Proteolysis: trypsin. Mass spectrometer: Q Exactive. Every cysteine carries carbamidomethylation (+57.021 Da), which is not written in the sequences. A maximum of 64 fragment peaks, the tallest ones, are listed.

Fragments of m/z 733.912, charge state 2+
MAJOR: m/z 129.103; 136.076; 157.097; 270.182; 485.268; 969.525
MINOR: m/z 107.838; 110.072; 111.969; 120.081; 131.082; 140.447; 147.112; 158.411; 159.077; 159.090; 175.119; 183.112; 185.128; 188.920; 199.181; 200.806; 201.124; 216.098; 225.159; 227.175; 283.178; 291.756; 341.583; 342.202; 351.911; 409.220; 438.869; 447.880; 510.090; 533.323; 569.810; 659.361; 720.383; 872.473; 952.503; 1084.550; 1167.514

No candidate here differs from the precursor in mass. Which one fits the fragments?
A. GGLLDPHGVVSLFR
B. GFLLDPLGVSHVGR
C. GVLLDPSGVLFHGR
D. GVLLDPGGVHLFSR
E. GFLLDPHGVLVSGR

D
Matching the b and y ions to the spectrum gives 1 for A, 1 for B, 7 for C, 9 for D and 1 for E.

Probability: 99%
Marked peaks: 110.07 imm. H; 120.08 imm. F; 129.10 a2; 157.10 b2; 175.12 y1; 199.18 internal LL-CO; 227.18 internal LL; 270.18 b3; 342.20 internal LLD; 409.22 y3; 485.27 y9++; 659.36 y5; 872.47 y8; 952.50 y9-NH3; 969.53 y9; 1084.55 y10